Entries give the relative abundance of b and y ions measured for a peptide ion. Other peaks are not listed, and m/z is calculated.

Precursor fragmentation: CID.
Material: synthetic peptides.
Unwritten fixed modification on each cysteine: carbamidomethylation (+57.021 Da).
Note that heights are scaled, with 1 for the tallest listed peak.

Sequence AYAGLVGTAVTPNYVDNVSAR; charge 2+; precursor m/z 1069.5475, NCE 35
[333.188]=0.020 (y3);[432.257]=0.010 (y4);[476.250]=0.040 (b5);[546.299]=0.050 (y5);[575.319]=0.090 (b6);[632.340]=0.020 (b7);[661.326]=0.070 (y6);[733.388]=0.040 (b8);[760.395]=0.060 (y7);[804.425]=0.140 (b9);
[831.926]=0.020 (y16^2);[888.468]=0.010 (y17^2);[903.493]=0.240 (b10);[916.979]=0.020 (y18^2);[923.458]=0.020 (y8);[952.497]=0.040 (y19^2);[1004.541]=0.260 (b11);[1037.501]=0.020 (y9);[1134.554]=1.000 (y10);[1235.601]=1.000 (y11);
[1334.670]=0.480 (y12);[1378.700]=0.020 (b14);[1405.707]=0.200 (y13);[1477.769]=0.030 (b15);[1506.755]=0.070 (y14);[1563.776]=0.310 (y15);[1592.796]=0.010 (b16);[1662.845]=0.050 (y16);[1805.907]=0.050 (b18);[1963.976]=0.010 (b20)

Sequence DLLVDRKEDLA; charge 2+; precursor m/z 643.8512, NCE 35
[203.139]=0.012 (y2);[229.118]=0.300 (b2);[288.155]=0.575 (y5^2);[318.166]=0.025 (y3);[342.202]=0.288 (b3);[366.206]=0.038 (y6^2);[423.719]=0.025 (y7^2);[441.271]=0.088 (b4);[447.209]=0.025 (y4);[473.254]=0.175 (y8^2);
[485.272]=0.375 (b8^2);[529.796]=0.400 (y9^2);[542.785]=0.862 (b9^2);[556.298]=0.137 (b5);[575.304]=0.125 (y5);[586.338]=1.000 (y10^2);[599.327]=0.188 (b10^2);[712.399]=0.088 (b6);[731.405]=0.387 (y6);[840.494]=0.188 (b7);
[846.432]=0.312 (y7);[945.500]=0.375 (y8);[969.536]=0.262 (b8);[1058.584]=0.125 (y9);[1084.563]=0.100 (b9)

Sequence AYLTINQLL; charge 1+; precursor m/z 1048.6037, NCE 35
[348.192]=0.010 (b3);[449.239]=0.070 (b4);[487.287]=0.160 (y4);[562.324]=0.110 (b5);[600.372]=0.060 (y5);[676.366]=0.090 (b6);[701.419]=0.140 (y6);[804.425]=0.640 (b7);[814.503]=0.130 (y7);[917.509]=1.000 (b8)

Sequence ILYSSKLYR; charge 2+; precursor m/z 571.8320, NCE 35
[175.119]=0.020 (y1);[227.175]=0.120 (b2);[333.700]=0.020 (y5^2);[338.182]=0.050 (y2);[377.216]=0.050 (y6^2);[390.239]=0.030 (b3);[451.266]=0.120 (y3);[458.748]=1.000 (y7^2);[477.271]=0.010 (b4);[515.290]=0.450 (y8^2);
[579.361]=0.070 (y4);[666.393]=0.150 (y5);[692.398]=0.010 (b6);[753.425]=0.320 (y6);[805.482]=0.020 (b7);[916.489]=0.580 (y7);[968.545]=0.020 (b8);[1029.573]=0.030 (y8)

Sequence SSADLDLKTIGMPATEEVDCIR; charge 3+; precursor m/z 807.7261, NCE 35
[288.203]=0.043 (y2);[331.668]=0.058 (y5^2);[361.135]=0.043 (b4);[396.189]=0.029 (y6^2);[448.234]=0.174 (y3);[460.711]=0.043 (y7^2);[466.240]=0.029 (b9^2);[474.219]=0.087 (b5);[511.235]=0.058 (y8^2);[522.782]=0.043 (b10^2);
[546.753]=0.058 (y9^2);[551.293]=0.072 (b11^2);[563.261]=0.464 (y4);[589.246]=0.145 (b6);[595.280]=1.000 (y10^2);[616.813]=0.217 (b12^2);[660.800]=0.333 (y11^2);[662.329]=0.478 (y5);[665.340]=0.116 (b13^2);[689.310]=0.362 (y12^2);
[700.858]=0.174 (b14^2);[702.330]=0.275 (b7);[745.853]=0.290 (y13^2);[751.382]=0.333 (b15^2);[791.372]=0.551 (y6);[796.376]=0.536 (y14^2);[815.903]=0.058 (b16^2);[830.425]=0.116 (b8);[860.424]=0.174 (y15^2);[880.425]=0.362 (b17^2);
[916.966]=0.203 (y16^2);[920.414]=0.391 (y7);[929.959]=0.449 (b18^2);[931.473]=0.333 (b9);[974.479]=0.290 (y17^2);[987.472]=0.261 (b19^2);[1021.462]=0.290 (y8);[1031.021]=0.145 (y18^2);[1044.557]=0.333 (b10);[1067.488]=0.174 (b20^2);
[1088.535]=0.362 (y19^2);[1092.499]=0.145 (y9);[1101.579]=0.362 (b11);[1124.053]=0.464 (y20^2);[1167.569]=0.014 (y21^2);[1189.552]=0.681 (y10);[1232.619]=0.826 (b12);[1320.592]=0.043 (y11);[1329.672]=0.029 (b13);[1377.614]=0.058 (y12);
[1400.709]=0.029 (b14)

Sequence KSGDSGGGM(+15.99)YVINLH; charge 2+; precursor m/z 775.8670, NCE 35
[269.161]=0.167 (y2);[383.204]=0.292 (y3);[388.183]=0.333 (b4);[478.693]=0.042 (b10^2);[496.288]=0.417 (y4);[528.227]=0.083 (b11^2);[532.236]=0.042 (b6);[589.258]=0.083 (b7);[595.356]=0.167 (y5);[641.790]=0.125 (b13^2);
[646.279]=0.042 (b8);[668.304]=0.083 (y13^2);[698.332]=0.250 (b14^2);[711.820]=0.542 (y14^2);[758.420]=1.000 (y6);[793.315]=0.083 (b9);[905.455]=0.042 (y7);[956.378]=0.125 (b10);[962.476]=0.083 (y8);[1019.498]=0.042 (y9);
[1055.446]=0.375 (b11);[1076.519]=0.125 (y10);[1163.551]=0.375 (y11);[1168.530]=0.500 (b12);[1282.573]=0.250 (b13);[1335.600]=0.083 (y13);[1395.657]=0.833 (b14);[1422.632]=0.167 (y14)

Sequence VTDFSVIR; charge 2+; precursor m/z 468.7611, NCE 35
[175.119]=0.060 (y1);[201.123]=0.340 (b2);[288.203]=0.100 (y2);[316.150]=0.090 (b3);[368.703]=0.020 (y6^2);[387.271]=0.090 (y3);[419.227]=0.060 (y7^2);[463.219]=0.030 (b4);[474.303]=0.140 (y4);[550.251]=0.040 (b5);
[621.372]=0.190 (y5);[649.319]=0.040 (b6);[736.399]=1.000 (y6);[762.403]=0.030 (b7);[837.446]=0.150 (y7)

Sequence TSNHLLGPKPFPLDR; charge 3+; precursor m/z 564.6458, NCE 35
[175.119]=0.060 (y1);[189.087]=0.030 (b2);[250.645]=0.030 (y4^2);[290.146]=0.040 (y2);[324.179]=0.010 (y5^2);[333.682]=0.210 (b6^2);[372.706]=0.180 (y6^2);[403.230]=0.020 (y3);[410.719]=0.110 (b8^2);[436.753]=0.060 (y7^2);
[440.189]=0.080 (b4);[474.767]=0.120 (b9^2);[485.279]=0.070 (y8^2);[500.283]=0.490 (y4);[513.790]=0.300 (y9^2);[523.293]=0.030 (b10^2);[553.273]=0.440 (b5);[570.332]=0.070 (y10^2);[596.827]=0.060 (b11^2);[626.874]=0.300 (y11^2);
[645.354]=0.020 (b12^2);[647.351]=0.070 (y5);[666.357]=0.260 (b6);[695.404]=0.500 (y12^2);[701.896]=0.220 (b13^2);[723.378]=0.200 (b7);[744.404]=1.000 (y6);[752.425]=0.690 (y13^2);[759.409]=0.450 (b14^2);[795.941]=0.150 (y14^2);
[820.431]=0.060 (b8);[872.499]=0.020 (y7);[948.526]=0.100 (b9)

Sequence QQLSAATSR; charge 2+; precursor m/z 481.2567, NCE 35
[257.124]=0.083 (b2);[262.151]=0.333 (y2);[353.198]=0.583 (y7^2);[363.199]=0.667 (y3);[434.236]=1.000 (y4);[505.273]=0.583 (y5);[592.305]=0.750 (y6);[705.389]=0.333 (y7)

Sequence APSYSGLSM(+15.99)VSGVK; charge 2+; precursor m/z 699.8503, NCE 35
[256.129]=0.050 (b3);[303.203]=0.090 (y3);[390.235]=0.180 (y4);[419.193]=0.110 (b4);[447.242]=0.010 (y9^2);[489.303]=0.110 (y5);[490.758]=0.040 (y10^2);[506.225]=0.100 (b5);[563.246]=0.050 (b6);[572.289]=0.070 (y11^2);
[615.805]=0.050 (y12^2);[636.339]=0.150 (y6);[664.332]=0.680 (y13^2);[676.330]=0.160 (b7);[723.371]=0.660 (y7);[763.362]=0.040 (b8);[836.455]=0.210 (y8);[893.476]=0.830 (y9);[910.398]=0.050 (b9);[980.508]=1.000 (y10);
[1009.466]=0.100 (b10);[1096.498]=0.080 (b11);[1143.571]=0.290 (y11);[1153.519]=0.040 (b12);[1230.604]=0.430 (y12);[1252.588]=0.170 (b13)

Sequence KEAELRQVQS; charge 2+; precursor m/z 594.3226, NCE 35
[234.108]=0.135 (y2);[258.145]=0.189 (b2);[286.158]=0.054 (b5^2);[428.238]=0.054 (b7^2);[461.235]=0.054 (y4);[477.772]=0.567 (b8^2);[530.275]=0.135 (y9^2);[541.801]=1.000 (b9^2);[571.309]=0.270 (b5);[617.337]=0.324 (y5);
[727.410]=0.108 (b6);[730.421]=0.243 (y6);[855.468]=0.135 (b7);[859.463]=0.108 (y7);[930.500]=0.351 (y8);[954.537]=0.459 (b8);[1059.543]=0.648 (y9)

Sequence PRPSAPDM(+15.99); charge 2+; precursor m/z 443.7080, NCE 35
[166.053]=0.180 (y1);[254.161]=0.420 (b2);[255.145]=0.050 (b5^2);[281.080]=0.060 (y2);[303.672]=0.030 (b6^2);[361.185]=0.180 (b7^2);[378.133]=0.880 (y3);[438.246]=0.040 (b4);[449.170]=0.020 (y4);[509.283]=1.000 (b5);
[606.336]=0.050 (b6);[633.255]=0.390 (y6);[721.363]=0.390 (b7)

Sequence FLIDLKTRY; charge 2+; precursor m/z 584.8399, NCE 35
[261.160]=0.350 (b2);[338.182]=0.060 (y2);[340.708]=0.190 (y5^2);[374.244]=0.050 (b3);[398.222]=0.090 (y6^2);[439.230]=0.350 (y3);[454.764]=1.000 (y7^2);[489.271]=0.260 (b4);[494.303]=0.530 (b8^2);[511.306]=0.230 (y8^2);
[567.325]=0.420 (y4);[602.355]=0.060 (b5);[680.409]=0.440 (y5);[730.450]=0.020 (b6);[795.436]=0.660 (y6);[831.497]=0.030 (b7);[908.520]=0.550 (y7);[1021.604]=0.010 (y8)

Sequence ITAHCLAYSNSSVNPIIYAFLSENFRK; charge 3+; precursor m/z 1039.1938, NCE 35
[390.704]=0.030 (y6^2);[423.235]=0.060 (b4);[450.282]=0.020 (y3);[465.729]=0.010 (b8^2);[520.780]=0.030 (y8^2);[556.298]=0.040 (y9^2);[564.325]=0.140 (y4);[566.266]=0.040 (b10^2);[583.266]=0.120 (b5);[609.782]=0.010 (b11^2);
[637.830]=0.110 (y10^2);[653.298]=0.030 (b12^2);[693.368]=0.130 (y5);[694.372]=0.170 (y11^2);[696.350]=0.210 (b6);[702.832]=0.020 (b13^2);[750.914]=0.060 (y12^2);[759.854]=0.040 (b14^2);[767.387]=0.270 (b7);[780.400]=0.350 (y6);
[799.440]=0.340 (y13^2);[808.380]=0.060 (b15^2);[856.462]=0.170 (y14^2);[864.922]=0.100 (b16^2);[893.484]=0.280 (y7);[905.996]=0.100 (y15^2);[921.464]=0.060 (b17^2);[930.450]=0.360 (b8);[949.512]=0.140 (y16^2);[993.028]=0.220 (y17^2);
[1002.996]=0.160 (b18^2);[1017.482]=0.330 (b9);[1040.552]=0.020 (y8);[1050.050]=0.110 (y18^2);[1093.566]=0.820 (y19^2);[1111.589]=0.310 (y9);[1131.525]=0.080 (b10);[1168.591]=0.020 (b21^2);[1175.097]=1.000 (y20^2);[1210.616]=0.860 (y21^2);
[1212.107]=0.320 (b22^2);[1218.557]=0.040 (b11);[1267.158]=0.600 (y22^2);[1274.653]=0.550 (y10);[1276.628]=0.150 (b23^2);[1305.589]=0.070 (b12);[1333.650]=0.020 (b24^2);[1347.173]=0.790 (y23^2);[1387.737]=0.260 (y11);[1404.658]=0.100 (b13);
[1415.703]=0.040 (y24^2);[1451.221]=0.090 (y25^2);[1485.234]=0.020 (b26^2);[1500.821]=0.050 (y12);[1501.745]=0.080 (y26^2);[1518.701]=0.210 (b14);[1597.874]=0.240 (y13);[1615.753]=0.010 (b15);[1711.917]=0.100 (y14);[1728.837]=0.030 (b16);
[1841.921]=0.030 (b17)